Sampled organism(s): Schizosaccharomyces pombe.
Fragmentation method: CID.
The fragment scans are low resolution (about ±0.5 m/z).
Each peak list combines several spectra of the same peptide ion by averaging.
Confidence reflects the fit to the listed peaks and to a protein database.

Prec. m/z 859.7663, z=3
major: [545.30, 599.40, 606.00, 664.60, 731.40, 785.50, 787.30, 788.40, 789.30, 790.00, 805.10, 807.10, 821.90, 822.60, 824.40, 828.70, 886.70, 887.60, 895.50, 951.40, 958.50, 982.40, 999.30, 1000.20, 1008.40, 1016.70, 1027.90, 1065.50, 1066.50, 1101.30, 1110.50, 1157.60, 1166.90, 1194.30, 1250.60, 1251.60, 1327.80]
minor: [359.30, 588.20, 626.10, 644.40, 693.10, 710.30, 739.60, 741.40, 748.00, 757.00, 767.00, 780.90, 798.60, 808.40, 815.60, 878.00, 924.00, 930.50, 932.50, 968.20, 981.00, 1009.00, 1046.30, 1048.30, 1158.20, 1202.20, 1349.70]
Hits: {"ISHGDFQTITQVGQGGYGSVWLAR": "99%"}
Bond coverage: 15 of 23
Organism: Schizosaccharomyces pombe
Residues whose order the peaks leave open: I1-I9
Peak identities: 359.30 is y3 | 545.30 is y4 | 626.10 is y12^2 | 644.40 is y5 | 664.60 is b12^2 | 693.10 is b13^2 | 731.40 is y6 | 739.60 is y14^2 | 748.00 is b14-18^2 | 757.00 is b14^2 | 785.50 is b15^2 or b7 | 788.40 is y7 | 789.30 is y7+i | 790.00 is y15^2 | 805.10 is b16-18^2 | 895.50 is b17^2 | 924.00 is b18^2 | 951.40 is y8 | 958.50 is b19-18^2 | 982.40 is b9-17 | 999.30 is b9 | 1000.20 is b9+i | 1008.40 is y9 | 1065.50 is y10 | 1066.50 is y10+i | 1110.50 is b21^2 | 1157.60 is b22-18^2 | 1166.90 is b22^2 | 1202.20 is b23^2 | 1250.60 is y12 | 1251.60 is y12+i | 1327.80 is b12 | 1349.70 is y13